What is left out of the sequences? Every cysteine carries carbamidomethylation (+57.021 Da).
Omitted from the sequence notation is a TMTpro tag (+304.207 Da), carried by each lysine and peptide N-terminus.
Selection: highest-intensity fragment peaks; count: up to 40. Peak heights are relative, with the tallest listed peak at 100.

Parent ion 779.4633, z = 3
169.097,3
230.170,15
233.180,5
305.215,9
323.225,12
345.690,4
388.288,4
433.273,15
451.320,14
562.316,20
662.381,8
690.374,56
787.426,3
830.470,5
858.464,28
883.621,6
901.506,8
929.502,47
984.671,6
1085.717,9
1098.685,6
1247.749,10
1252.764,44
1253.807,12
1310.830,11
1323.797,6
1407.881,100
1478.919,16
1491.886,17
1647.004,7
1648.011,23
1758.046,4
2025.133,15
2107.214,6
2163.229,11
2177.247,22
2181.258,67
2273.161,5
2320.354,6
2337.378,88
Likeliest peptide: QEQPAAPGPATTKK
Confidence in the match: 0.99
Modifications: only the fixed ones
Molecular formula: C85[13C]21H177N21[15N]6O30
Error: -0.0 ppm
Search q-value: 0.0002
Protein: Cell cycle exit and neuronal differentiation protein 1 (Cend1, Q5FVI4)
Taxon: Rattus norvegicus
Observed mass: 2335.368 Da
Peak labels:
- int. PA, 169.097
- tag ion, 305.215
- b1, 433.273
- y1, 451.320
- b2, 562.316
- a3, 662.381
- b3, 690.374
- b4, 787.426
- a5, 830.470
- b5, 858.464
- y2, 883.621
- a6, 901.506
- b6, 929.502
- y3, 984.671
- y4, 1085.717
- y6, 1253.807
- y7, 1310.830
- y8, 1407.881
- y9, 1478.919
- y11, 1647.004
- y12-NH3, 1758.046

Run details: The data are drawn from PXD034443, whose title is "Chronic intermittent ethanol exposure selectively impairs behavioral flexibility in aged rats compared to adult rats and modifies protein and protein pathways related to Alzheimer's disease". Species sampled: Rattus norvegicus. Experimental condition: material: hippocampus; time: young adult (8 weeks old at start); tmt mix: ethanol gavage and water gavage rats; fraction: 6. Protease: trypsin. The experiment used Q Exactive HF as its mass spectrometer.